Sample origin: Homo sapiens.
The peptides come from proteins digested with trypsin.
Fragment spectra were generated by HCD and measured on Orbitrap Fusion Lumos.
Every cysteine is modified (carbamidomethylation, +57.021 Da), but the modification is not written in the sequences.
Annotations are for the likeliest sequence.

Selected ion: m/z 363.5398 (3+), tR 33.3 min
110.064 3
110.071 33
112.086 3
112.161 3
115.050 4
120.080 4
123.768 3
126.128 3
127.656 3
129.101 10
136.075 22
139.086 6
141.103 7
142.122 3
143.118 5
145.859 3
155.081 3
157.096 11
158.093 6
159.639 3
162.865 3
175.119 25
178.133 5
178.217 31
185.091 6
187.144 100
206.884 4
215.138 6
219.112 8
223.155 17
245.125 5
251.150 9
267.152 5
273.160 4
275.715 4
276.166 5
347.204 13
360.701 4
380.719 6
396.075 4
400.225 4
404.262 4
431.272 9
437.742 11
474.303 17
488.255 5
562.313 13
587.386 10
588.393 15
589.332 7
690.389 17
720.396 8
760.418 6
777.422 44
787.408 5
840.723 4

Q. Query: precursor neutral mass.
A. 1087.598 Da, calculated as (m/z − 1.00728) × 3.

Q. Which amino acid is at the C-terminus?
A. Arginine, i.e. R.

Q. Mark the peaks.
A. 112.086 imm(R-NH3), 157.096 int. PS-CO, 158.093 y1-NH3, 175.119 y1, 185.091 int. PS, 187.144 a2, 215.138 b2, 276.166 y2, 347.204 y3, 437.742 y7++, 690.389 y5, 777.422 y6

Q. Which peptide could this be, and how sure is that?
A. {"TLPSTK(gg)ATR": "99%"}

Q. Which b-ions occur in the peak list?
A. b2.

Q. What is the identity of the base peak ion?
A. Ion: a2. m/z: 187.144. Corresponds to the first 2 residues (TL), charge 1+, minus CO.